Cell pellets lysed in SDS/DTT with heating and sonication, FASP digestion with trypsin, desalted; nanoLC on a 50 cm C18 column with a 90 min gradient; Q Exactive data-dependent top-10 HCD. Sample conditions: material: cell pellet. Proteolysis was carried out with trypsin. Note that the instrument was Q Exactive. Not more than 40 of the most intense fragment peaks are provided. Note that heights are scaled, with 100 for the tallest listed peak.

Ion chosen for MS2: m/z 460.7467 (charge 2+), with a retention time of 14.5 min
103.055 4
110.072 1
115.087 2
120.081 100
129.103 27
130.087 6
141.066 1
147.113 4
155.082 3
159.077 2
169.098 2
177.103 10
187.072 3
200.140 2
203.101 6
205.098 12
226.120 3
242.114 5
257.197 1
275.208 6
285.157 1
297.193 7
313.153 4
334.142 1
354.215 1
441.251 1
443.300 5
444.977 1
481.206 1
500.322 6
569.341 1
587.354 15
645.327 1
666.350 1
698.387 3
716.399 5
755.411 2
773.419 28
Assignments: y(1) +K (147.113); y(2) +K (275.208); y(4) +PA (443.300); y(5) +G (500.322); y(6) +S (587.354); y(7) +E (716.399); y(8) +G (773.419); b(2) +FG (205.098); b(3) +E (334.142); y(1)-18 (129.103); y(1)-17 (130.087); y(2)-18 (257.197); y(6)-18 (569.341); y(7)-18 (698.387); y(8)-18 (755.411); a(2) (177.103); GP internal (155.082); GE-28 internal (159.077); PA internal (169.098); GE internal (187.072); AK internal (200.140); GPA internal (226.120); SGP internal (242.114); PAK internal (297.193); SGPA internal (313.153); GPAK internal (354.215); imm(F) (120.081)
Match: FGESGPAKK, probability 0.99
Formula: C41H65N11O13
Theoretical neutral mass: 919.4763 Da
Precursor mass error: +2.7 ppm
Backbone bonds with an ion: 7 of 8
Order not fixed by the main ion series: P6-A7